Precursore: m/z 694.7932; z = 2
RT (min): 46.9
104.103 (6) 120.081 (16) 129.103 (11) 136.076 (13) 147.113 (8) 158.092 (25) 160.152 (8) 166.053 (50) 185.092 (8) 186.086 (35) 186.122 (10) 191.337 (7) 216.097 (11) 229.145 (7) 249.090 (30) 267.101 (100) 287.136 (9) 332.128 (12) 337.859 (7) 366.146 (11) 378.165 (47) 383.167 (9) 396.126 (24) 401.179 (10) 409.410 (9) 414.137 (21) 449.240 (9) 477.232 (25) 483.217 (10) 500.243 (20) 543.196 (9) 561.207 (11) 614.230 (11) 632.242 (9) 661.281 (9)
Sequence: NATNVEQSFMTM(+15.99)
Reliability: 99%
Formula: C56H89N15O22S2
Calculated mass: 1387.5748 Da
Share of listed intensity explained: 58%
Measured neutral mass: 1387.572 Da
Ions assigned:
166.053 → y1
267.101 → y2
632.242 → y5
186.086 → b2
287.136 → b3
401.179 → b4
500.243 → b5
249.090 → y2-H2O
614.230 → y5-H2O
383.167 → b4-H2O
483.217 → b5-NH3
158.092 → a2
216.097 → int. TN
366.146 → int. SFM
120.081 → Imm-F

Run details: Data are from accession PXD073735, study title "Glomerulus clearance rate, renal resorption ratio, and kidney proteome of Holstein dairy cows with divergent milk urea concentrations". The material is from Bos taurus. Sample details: strain: German Holstein; material: kidney cortex and medulla; medium: total mixed ration, 15% crude protein. Proteins were cut into peptides with trypsin. MS used: Q Exactive HF.